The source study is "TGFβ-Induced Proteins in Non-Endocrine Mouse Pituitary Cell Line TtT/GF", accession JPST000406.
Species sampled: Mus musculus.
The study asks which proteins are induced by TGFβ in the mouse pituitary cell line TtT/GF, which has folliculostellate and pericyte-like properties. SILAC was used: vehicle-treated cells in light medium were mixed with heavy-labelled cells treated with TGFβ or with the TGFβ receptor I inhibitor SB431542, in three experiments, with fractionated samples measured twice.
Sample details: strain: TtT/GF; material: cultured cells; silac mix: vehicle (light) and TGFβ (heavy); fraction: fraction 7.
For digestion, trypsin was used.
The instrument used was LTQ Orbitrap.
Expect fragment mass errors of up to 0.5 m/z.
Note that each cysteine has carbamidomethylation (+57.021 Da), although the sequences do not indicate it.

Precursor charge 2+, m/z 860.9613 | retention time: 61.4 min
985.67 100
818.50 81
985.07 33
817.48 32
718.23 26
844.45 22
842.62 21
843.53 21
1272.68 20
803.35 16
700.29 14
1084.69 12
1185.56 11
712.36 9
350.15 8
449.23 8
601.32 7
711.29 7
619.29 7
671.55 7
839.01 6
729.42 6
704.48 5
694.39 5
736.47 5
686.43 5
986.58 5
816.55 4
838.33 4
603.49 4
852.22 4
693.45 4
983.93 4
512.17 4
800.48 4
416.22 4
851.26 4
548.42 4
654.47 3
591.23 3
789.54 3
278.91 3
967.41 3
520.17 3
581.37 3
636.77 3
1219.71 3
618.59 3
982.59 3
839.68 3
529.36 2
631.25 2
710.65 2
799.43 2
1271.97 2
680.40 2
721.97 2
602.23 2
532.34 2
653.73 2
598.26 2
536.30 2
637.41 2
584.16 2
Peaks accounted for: 603.49 y5 | 789.54 y7 +AD | 985.67 y9 +PV | 1084.69 y10 +V | 1185.56 y11 +T | 1272.68 y12 +S | 686.43 y13++ +V | 721.97 y14++ +A | 803.35 y15++ +Y | 350.15 b3 +DYA | 449.23 b4 +V | 536.30 b5 +S | 637.41 b6 +T | 736.47 b7 +V | 700.29 y6-H2O | 619.29 b6-H2O | 718.23 b7-H2O or y6 | 986.58 y9 iso1
Best hit: DYAVSTVPVADSLHLK(+6)
Confidence: secure, 99%
Competing matches: -
Modifications: a heavy SILAC label on K16
Share of listed intensity explained: 41%
Bond coverage: 9 of 15
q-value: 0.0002
Protein's organism: Mus musculus
Precursor neutral mass: 1719.908 Da
Stretches of unproven order: P8-V9, A10-D11, S12-K16